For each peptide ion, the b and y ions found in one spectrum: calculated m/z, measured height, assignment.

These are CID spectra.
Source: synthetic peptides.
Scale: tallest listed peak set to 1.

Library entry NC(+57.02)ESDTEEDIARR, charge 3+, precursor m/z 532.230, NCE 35
```text
> 166.11[0.01] [y2++]
> 175.12[0.01] [y1]
> 258.17[0.03] [y4++]
> 275.08[0.11] [b2]
> 315.69[0.01] [y5++]
> 331.22[0.01] [y2]
> 380.21[0.03] [y6++]
> 402.26[0.01] [y3]
> 404.12[0.03] [b3]
> 444.73[0.03] [y7++]
> 495.25[0.13] [y8++]
> 515.34[0.15] [y4]
> 552.77[0.08] [y9++]
> 596.28[0.36] [y10++]
> 606.18[0.04] [b5]
> 630.37[0.01] [y5]
> 660.80[1.00] [y11++]
> 707.23[0.02] [b6]
> 740.82[0.10] [y12++]
> 759.41[0.01] [y6]
> 836.27[0.01] [b7]
> 888.45[0.01] [y7]
> 965.32[0.04] [b8]
> 1080.34[0.01] [b9]
> 1193.43[0.01] [b10]
```

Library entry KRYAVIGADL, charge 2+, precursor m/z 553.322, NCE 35
```text
> 247.13[0.09] [y2]
> 285.20[0.01] [b2]
> 309.69[0.01] [b5++]
> 318.17[0.01] [y3]
> 366.23[0.04] [b6++]
> 375.19[0.04] [y4]
> 394.74[0.01] [b7++]
> 430.26[0.12] [b8++]
> 448.27[0.01] [b3]
> 487.77[1.00] [b9++]
> 488.27[1.00] [y5]
> 489.27[0.02] [y9++]
> 519.30[0.03] [b4]
> 587.34[0.01] [y6]
> 618.37[0.15] [b5]
> 658.38[0.01] [y7]
> 731.46[0.24] [b6]
> 788.48[0.04] [b7]
> 821.44[0.01] [y8]
> 859.51[0.10] [b8]
> 974.54[0.02] [b9]
> 977.54[0.02] [y9]
```

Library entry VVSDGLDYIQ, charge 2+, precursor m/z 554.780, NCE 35
```text
> 199.14[0.03] [b2]
> 260.16[0.12] [y2]
> 286.18[0.03] [b3]
> 401.20[0.03] [b4]
> 423.22[0.17] [y3]
> 458.22[0.03] [b5]
> 538.25[0.99] [y4]
> 571.31[0.79] [b6]
> 651.33[0.03] [y5]
> 686.34[0.19] [b7]
> 708.36[0.03] [y6]
> 823.38[0.05] [y7]
> 849.40[0.20] [b8]
> 910.42[0.09] [y8]
> 962.48[1.00] [b9]
> 1009.48[0.01] [y9]
```

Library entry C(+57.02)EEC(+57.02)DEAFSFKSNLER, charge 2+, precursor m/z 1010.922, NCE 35
```text
> 290.08[0.04] [b2]
> 304.16[0.01] [y2]
> 417.25[0.07] [y3]
> 419.12[0.18] [b3]
> 490.76[0.01] [y8++]
> 531.29[0.16] [y4]
> 564.30[0.04] [y9++]
> 579.15[0.05] [b4]
> 618.32[0.70] [y5]
> 664.34[0.15] [y11++]
> 694.18[0.18] [b5]
> 702.27[0.02] [b11++]
> 721.85[0.03] [y12++]
> 745.78[0.01] [b12++]
> 746.42[0.42] [y6]
> 801.86[0.36] [y13++]
> 802.80[0.07] [b13++]
> 823.22[0.12] [b6]
> 859.35[0.05] [b14++]
> 866.39[0.52] [y14++]
> 893.48[0.40] [y7]
> 894.26[0.33] [b7]
> 930.91[0.11] [y15++]
> 980.52[1.00] [y8]
> 1041.33[0.09] [b8]
> 1127.58[0.68] [y9]
> 1128.36[0.46] [b9]
> 1198.62[0.58] [y10]
> 1275.43[0.06] [b10]
> 1327.66[0.63] [y11]
> 1403.52[0.03] [b11]
> 1442.69[0.18] [y12]
> 1490.56[0.03] [b12]
> 1602.72[0.08] [y13]
> 1604.60[0.05] [b13]
> 1717.68[0.03] [b14]
> 1731.76[0.06] [y14]
> 1846.73[0.07] [b15]
```

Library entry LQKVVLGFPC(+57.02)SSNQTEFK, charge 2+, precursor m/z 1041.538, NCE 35
```text
> 294.18[0.01] [y2]
> 370.24[0.02] [b3]
> 423.22[0.01] [y3]
> 469.31[0.06] [b4]
> 524.27[0.02] [y4]
> 550.74[0.02] [y9++]
> 568.38[0.08] [b5]
> 599.26[0.01] [y10++]
> 615.34[0.01] [b11++]
> 652.33[0.01] [y5]
> 681.47[0.15] [b6]
> 701.31[0.01] [y12++]
> 738.49[0.06] [b7]
> 757.85[0.02] [y13++]
> 766.37[0.04] [y6]
> 779.91[0.01] [b14++]
> 807.39[0.01] [y14++]
> 830.43[0.01] [b15++]
> 853.41[0.04] [y7]
> 856.92[0.01] [y15++]
> 885.56[0.46] [b8]
> 894.95[0.03] [b16++]
> 920.97[0.17] [y16++]
> 940.44[0.05] [y8]
> 968.49[0.06] [b17++]
> 982.61[0.04] [b9]
> 985.00[0.05] [y17++]
> 1100.47[0.02] [y9]
> 1142.64[0.02] [b10]
> 1197.52[1.00] [y10]
> 1229.67[0.02] [b11]
> 1316.70[0.04] [b12]
> 1344.59[0.25] [y11]
> 1401.61[0.72] [y12]
> 1430.75[0.02] [b13]
> 1514.69[0.36] [y13]
> 1558.80[0.04] [b14]
> 1613.76[0.27] [y14]
> 1659.85[0.02] [b15]
> 1712.83[0.11] [y15]
> 1788.89[0.07] [b16]
> 1840.93[0.02] [y16]
> 1935.96[0.01] [b17]
```

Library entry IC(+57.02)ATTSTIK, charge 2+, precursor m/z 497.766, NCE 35
```text
> 147.11[0.01] [y1]
> 260.20[0.01] [y2]
> 274.12[0.29] [b2]
> 275.17[0.03] [y5++]
> 325.69[0.01] [y6++]
> 345.16[0.08] [b3]
> 361.21[0.01] [y7++]
> 361.24[0.01] [y3]
> 441.22[0.13] [y8++]
> 446.21[0.02] [b4]
> 448.28[0.02] [y4]
> 547.25[0.01] [b5]
> 549.32[0.05] [y5]
> 634.29[0.01] [b6]
> 650.37[0.22] [y6]
> 721.41[1.00] [y7]
> 735.33[0.01] [b7]
> 848.42[0.01] [b8]
> 881.44[0.13] [y8]
```

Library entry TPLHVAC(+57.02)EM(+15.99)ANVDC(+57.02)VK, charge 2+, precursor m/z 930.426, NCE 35
```text
> 312.19[0.02] [b3]
> 406.21[0.23] [y3]
> 449.25[0.15] [b4]
> 521.24[0.27] [y4]
> 528.24[0.01] [b9++]
> 541.24[0.01] [y9++]
> 548.32[0.32] [b5]
> 619.36[0.14] [b6]
> 620.31[0.10] [y5]
> 621.25[0.04] [y10++]
> 670.31[0.05] [b12++]
> 706.30[0.01] [y12++]
> 734.35[0.17] [y6]
> 774.83[1.00] [y13++]
> 779.39[0.13] [b7]
> 805.39[0.18] [y7]
> 807.84[0.06] [b14++]
> 831.38[0.43] [y14++]
> 857.37[0.13] [b15++]
> 879.90[0.16] [y15++]
> 908.43[0.84] [b8]
> 952.42[0.09] [y8]
> 1055.46[0.06] [b9]
> 1081.47[0.13] [y9]
> 1126.50[0.07] [b10]
> 1240.54[0.06] [b11]
> 1241.50[0.37] [y10]
> 1312.53[0.85] [y11]
> 1339.61[0.18] [b12]
> 1411.60[0.29] [y12]
> 1454.64[0.25] [b13]
> 1548.66[0.08] [y13]
> 1661.74[0.01] [y14]
> 1713.74[0.03] [b15]
```

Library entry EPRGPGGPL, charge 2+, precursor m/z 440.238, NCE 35
```text
> 132.10[0.01] [y1]
> 227.10[0.01] [b2]
> 229.15[1.00] [y2]
> 269.14[0.01] [b5++]
> 286.18[0.33] [y3]
> 326.16[0.01] [b7++]
> 327.19[0.01] [y7++]
> 343.20[0.02] [y4]
> 374.69[0.05] [b8++]
> 375.72[0.01] [y8++]
> 383.20[0.02] [b3]
> 440.23[0.01] [b4]
> 440.25[0.01] [y5]
> 497.27[0.02] [y6]
> 537.28[0.01] [b5]
> 594.30[0.01] [b6]
> 651.32[0.03] [b7]
> 653.37[0.01] [y7]
> 748.37[0.01] [b8]
> 750.43[0.01] [y8]
```

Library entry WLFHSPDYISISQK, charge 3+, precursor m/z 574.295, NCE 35
```text
> 181.61[0.01] [y3++]
> 238.15[0.01] [y4++]
> 275.17[0.01] [y2]
> 281.66[0.03] [y5++]
> 292.65[0.01] [b4++]
> 300.17[0.07] [b2]
> 336.17[0.01] [b5++]
> 338.21[0.05] [y6++]
> 362.20[0.11] [y3]
> 384.70[0.01] [b6++]
> 419.74[0.03] [y7++]
> 442.21[0.04] [b7++]
> 447.24[0.02] [b3]
> 475.29[0.21] [y4]
> 477.25[0.01] [y8++]
> 523.74[0.23] [b8++]
> 525.78[0.04] [y9++]
> 562.32[1.00] [y5]
> 569.29[0.02] [y10++]
> 580.28[0.02] [b9++]
> 584.30[0.01] [b4]
> 623.80[0.12] [b10++]
> 637.82[0.03] [y11++]
> 671.33[0.05] [b5]
> 675.40[0.15] [y6]
> 680.34[0.03] [b11++]
> 711.36[0.43] [y12++]
> 723.86[0.05] [b12++]
> 767.90[0.06] [y13++]
> 768.38[0.05] [b6]
> 787.89[0.05] [b13++]
> 838.47[0.05] [y7]
> 883.41[0.05] [b7]
> 953.49[0.01] [y8]
> 1046.47[0.13] [b8]
> 1050.55[0.01] [y9]
> 1137.58[0.01] [y10]
> 1159.56[0.01] [b9]
> 1246.59[0.01] [b10]
```

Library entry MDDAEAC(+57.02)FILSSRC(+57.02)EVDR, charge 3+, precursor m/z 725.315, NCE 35
```text
> 247.07[0.09] [b2]
> 290.15[0.01] [y2]
> 362.10[0.09] [b3]
> 389.21[0.02] [y3]
> 417.70[0.01] [y6++]
> 433.14[0.05] [b4]
> 461.21[0.04] [y7++]
> 504.73[0.12] [y8++]
> 518.26[0.02] [y4]
> 561.27[0.09] [y9++]
> 562.18[0.12] [b5]
> 617.81[0.09] [y10++]
> 633.22[0.08] [b6]
> 678.29[0.08] [y5]
> 691.35[0.16] [y11++]
> 748.83[0.02] [b13++]
> 771.36[0.41] [y12++]
> 793.25[0.03] [b7]
> 806.88[1.00] [y13++]
> 828.84[0.02] [b14++]
> 834.39[0.04] [y6]
> 906.92[0.49] [y15++]
> 921.42[0.03] [y7]
> 942.90[0.03] [b16++]
> 1000.41[0.05] [b17++]
> 1053.40[0.02] [b9]
> 1121.54[0.01] [y9]
> 1166.49[0.02] [b10]
> 1234.62[0.01] [y10]
> 1340.55[0.01] [b12]
> 1656.68[0.01] [b14]
```

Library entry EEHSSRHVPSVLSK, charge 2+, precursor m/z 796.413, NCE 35
```text
> 234.14[0.03] [y2]
> 347.23[0.08] [y3]
> 365.23[0.01] [y7++]
> 396.15[0.01] [b3]
> 432.19[0.01] [b7++]
> 446.30[0.02] [y4]
> 481.73[0.03] [b8++]
> 483.18[0.03] [b4]
> 511.81[0.02] [y9++]
> 530.25[0.05] [b9++]
> 533.33[0.03] [y5]
> 555.32[0.01] [y10++]
> 570.22[0.05] [b5]
> 623.30[0.18] [b11++]
> 630.38[0.87] [y6]
> 667.37[0.48] [y12++]
> 679.84[0.39] [b12++]
> 723.36[0.23] [b13++]
> 726.32[0.09] [b6]
> 729.45[0.10] [y7]
> 731.89[0.39] [y13++]
> 863.38[0.13] [b7]
> 866.51[0.04] [y8]
> 962.44[1.00] [b8]
> 1022.61[0.02] [y9]
> 1059.50[0.02] [b9]
> 1109.64[0.05] [y10]
> 1146.53[0.02] [b10]
> 1196.67[0.05] [y11]
> 1245.60[0.15] [b11]
> 1333.73[0.01] [y12]
> 1358.68[0.04] [b12]
> 1445.71[0.01] [b13]
> 1462.78[0.01] [y13]
```

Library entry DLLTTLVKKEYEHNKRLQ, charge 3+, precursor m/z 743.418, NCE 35
```text
> 208.63[0.01] [y3++]
> 229.12[0.06] [b2]
> 260.16[0.01] [y2]
> 329.70[0.01] [y5++]
> 342.20[0.04] [b3]
> 398.23[0.09] [y6++]
> 416.26[0.04] [y3]
> 443.25[0.03] [b4]
> 462.75[0.01] [y7++]
> 544.29[0.19] [y8++]
> 544.30[0.19] [b5]
> 544.36[0.19] [y4]
> 571.34[0.01] [b10++]
> 608.81[0.10] [y9++]
> 657.38[0.05] [b6]
> 658.40[0.12] [y5]
> 672.85[0.22] [y10++]
> 717.40[0.07] [b12++]
> 736.90[0.05] [y11++]
> 756.45[0.02] [b7]
> 785.93[0.04] [b13++]
> 786.44[0.41] [y12++]
> 795.46[0.11] [y6]
> 842.95[0.36] [b14++]
> 842.98[0.36] [y13++]
> 884.55[0.06] [b8]
> 893.50[0.54] [y14++]
> 907.00[0.03] [b15++]
> 924.50[0.04] [y7]
> 944.03[1.00] [y15++]
> 1000.57[0.45] [y16++]
> 1012.64[0.02] [b9]
> 1041.59[0.18] [b17++]
> 1087.56[0.04] [y8]
> 1141.68[0.03] [b10]
> 1216.61[0.03] [y9]
> 1304.75[0.01] [b11]
> 1344.70[0.02] [y10]
> 1433.79[0.02] [b12]
> 1472.80[0.01] [y11]
> 1570.85[0.01] [b13]
> 1571.87[0.01] [y12]
> 1786.00[0.01] [y14]
```